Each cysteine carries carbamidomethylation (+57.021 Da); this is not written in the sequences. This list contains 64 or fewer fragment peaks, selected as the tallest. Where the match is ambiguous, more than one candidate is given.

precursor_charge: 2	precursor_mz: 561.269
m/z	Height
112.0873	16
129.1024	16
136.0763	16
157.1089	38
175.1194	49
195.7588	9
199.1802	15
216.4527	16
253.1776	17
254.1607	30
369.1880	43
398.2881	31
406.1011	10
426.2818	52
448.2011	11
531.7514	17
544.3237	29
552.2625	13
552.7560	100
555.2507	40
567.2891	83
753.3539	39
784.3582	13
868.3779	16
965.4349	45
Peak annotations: y_1+ +R 175.1194, y_4+ +TQY 567.2891, y_6+ +AD 753.3539, y_7+ +D 868.3779, y_8+ +P 965.4349, b_2+ +RP 254.1607, b_3+ +D 369.1880, b_5+ +AD 555.2507, b_7+ +TQ 784.3582, y_1-H2O+ 157.1089, precursor-H2O++ 552.2625, precursor-NH3++ 552.7560, R-NH3 immonium 112.0873, Y immonium 136.0763
Peptide: RPDADTQYR
Estimated probability: 99%
PTMs: none
Calculated monoisotopic mass: 1120.5261 Da
Bonds covered: 6 of 8
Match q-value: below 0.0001
Source protein: Beta-lactamase (FRAAL6499, Q0RBR2)
Neutral mass: 1120.523 Da
Order taken from the database: A4-D5, T6-Q7

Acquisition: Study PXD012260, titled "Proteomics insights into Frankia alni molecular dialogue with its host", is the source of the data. Taxon: Frankia alni ACN14a. Experimental condition: strain: ACN14a. The protease used was trypsin. Which instrument? Q Exactive.